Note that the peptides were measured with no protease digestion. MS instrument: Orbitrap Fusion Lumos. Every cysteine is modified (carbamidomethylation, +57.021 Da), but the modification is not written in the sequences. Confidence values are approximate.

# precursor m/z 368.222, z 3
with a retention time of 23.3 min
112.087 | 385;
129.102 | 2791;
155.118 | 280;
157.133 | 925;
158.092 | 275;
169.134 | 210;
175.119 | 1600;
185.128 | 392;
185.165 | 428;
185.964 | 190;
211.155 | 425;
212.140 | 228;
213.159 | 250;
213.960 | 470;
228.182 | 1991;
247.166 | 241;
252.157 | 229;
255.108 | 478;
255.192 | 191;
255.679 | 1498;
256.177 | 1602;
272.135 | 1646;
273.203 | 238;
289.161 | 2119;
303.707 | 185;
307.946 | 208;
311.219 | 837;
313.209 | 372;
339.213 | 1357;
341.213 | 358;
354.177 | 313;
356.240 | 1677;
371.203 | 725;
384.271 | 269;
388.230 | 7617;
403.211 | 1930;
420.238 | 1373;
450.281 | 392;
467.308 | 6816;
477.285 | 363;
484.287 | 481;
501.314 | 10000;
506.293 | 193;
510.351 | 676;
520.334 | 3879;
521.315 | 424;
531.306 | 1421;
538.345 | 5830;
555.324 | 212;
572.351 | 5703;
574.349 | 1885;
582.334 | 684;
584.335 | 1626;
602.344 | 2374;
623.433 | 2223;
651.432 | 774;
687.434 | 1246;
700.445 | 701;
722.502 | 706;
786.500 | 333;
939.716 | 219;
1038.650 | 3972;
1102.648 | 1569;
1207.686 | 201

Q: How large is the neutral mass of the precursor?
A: A neutral mass of 1101.644 Da follows from (m/z − 1.00728) × 3.

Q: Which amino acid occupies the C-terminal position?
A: Arginine (R).

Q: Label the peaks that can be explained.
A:
- y1, 175.12
- y2, 289.16
- y3, 388.23
- y4, 501.31
- y5, 572.35
- y6, 700.45
- b2, 256.18
- b3, 403.21
- b4, 531.31
- b5, 602.34
- y1-NH3, 158.09
- y2-NH3, 272.14
- y3-NH3, 371.20
- y4-NH3, 484.29
- y5-NH3, 555.32
- b3-CH4SO, 339.21
- b4-CH4SO, 467.31
- b5-CH4SO, 538.35
- b5-H2O, 584.34
- b6-CH4SO, 651.43
- a2, 228.18
- a5, 574.35
- prec, 1102.65
- internal AL-CO, 157.13
- internal AL, 185.13
- internal LV-CO, 185.17
- internal LV, 213.16
- Imm-R-NH3, 112.09

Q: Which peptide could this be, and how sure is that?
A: {"RVM[+15.9949]KALVNR": "99%"}

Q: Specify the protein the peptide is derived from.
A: FACT complex subunit SSRP1 (SSRP1, Q08945), residues 316 to 324.

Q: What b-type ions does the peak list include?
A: b2, b3, b4 and b5.

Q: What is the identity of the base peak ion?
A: m/z 501.314 is assigned as y4, that is, the last 4 residues (LVNR), charge 1+.

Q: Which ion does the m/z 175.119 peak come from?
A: At m/z 175.119: y1, corresponding to the last residue (R), charge 1+.